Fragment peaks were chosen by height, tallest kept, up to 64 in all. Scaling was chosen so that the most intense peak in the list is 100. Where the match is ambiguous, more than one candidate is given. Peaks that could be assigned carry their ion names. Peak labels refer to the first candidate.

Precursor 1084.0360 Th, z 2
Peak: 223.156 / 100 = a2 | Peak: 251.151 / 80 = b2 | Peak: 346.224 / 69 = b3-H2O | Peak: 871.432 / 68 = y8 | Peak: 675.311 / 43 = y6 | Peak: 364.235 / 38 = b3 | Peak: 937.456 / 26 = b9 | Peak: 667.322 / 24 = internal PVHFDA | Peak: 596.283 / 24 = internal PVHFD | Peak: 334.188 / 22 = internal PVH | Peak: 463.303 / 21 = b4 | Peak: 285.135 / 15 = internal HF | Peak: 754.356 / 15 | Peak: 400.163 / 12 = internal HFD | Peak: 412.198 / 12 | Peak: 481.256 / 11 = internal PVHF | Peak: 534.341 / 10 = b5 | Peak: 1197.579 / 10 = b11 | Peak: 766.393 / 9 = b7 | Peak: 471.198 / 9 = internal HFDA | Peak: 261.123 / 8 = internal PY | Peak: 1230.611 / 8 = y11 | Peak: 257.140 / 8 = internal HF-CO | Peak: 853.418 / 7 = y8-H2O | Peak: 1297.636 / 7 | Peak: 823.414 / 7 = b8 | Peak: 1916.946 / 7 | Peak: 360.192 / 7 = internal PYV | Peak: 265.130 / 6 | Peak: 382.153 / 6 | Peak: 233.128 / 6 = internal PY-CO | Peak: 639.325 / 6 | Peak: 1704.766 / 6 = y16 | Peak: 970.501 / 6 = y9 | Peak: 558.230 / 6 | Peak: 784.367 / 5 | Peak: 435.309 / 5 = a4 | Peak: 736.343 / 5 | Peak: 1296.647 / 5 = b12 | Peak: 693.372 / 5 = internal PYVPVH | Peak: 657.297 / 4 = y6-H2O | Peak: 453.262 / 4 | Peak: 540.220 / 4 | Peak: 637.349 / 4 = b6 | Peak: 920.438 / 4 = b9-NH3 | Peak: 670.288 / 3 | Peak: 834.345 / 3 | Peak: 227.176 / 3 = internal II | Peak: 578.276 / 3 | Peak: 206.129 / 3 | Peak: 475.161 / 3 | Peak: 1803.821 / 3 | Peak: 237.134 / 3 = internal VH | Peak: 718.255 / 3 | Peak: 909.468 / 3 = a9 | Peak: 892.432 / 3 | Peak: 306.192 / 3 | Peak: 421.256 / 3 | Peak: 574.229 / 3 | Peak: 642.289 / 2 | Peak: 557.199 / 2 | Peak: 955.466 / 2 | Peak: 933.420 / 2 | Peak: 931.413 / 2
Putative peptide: HIIVACEGNPYVPVHFDASV
Assignment confidence: 0.99
Monoisotopic mass: 2166.0568 Da; Mass error: +0.3 ppm; Intensity explained: 85%; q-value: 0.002; Source protein: Ribonuclease pancreatic (RNASE1, P61823); Position in protein: 131-150; Organism: Bos taurus; Stretches of unproven order: H1-I2, P10-Y11, P13-V14, H15-V20

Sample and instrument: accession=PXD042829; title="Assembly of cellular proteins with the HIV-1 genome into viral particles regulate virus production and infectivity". Sample organism: Homo sapiens. Sample conditions: strain: SupT1; material: virion RNA interactome capture eluate (oligo(dT) capture of purified viral particles). The proteins underwent trypsin digestion. Data acquired on Q Exactive. Note that fragments of known charge are reported as if singly charged.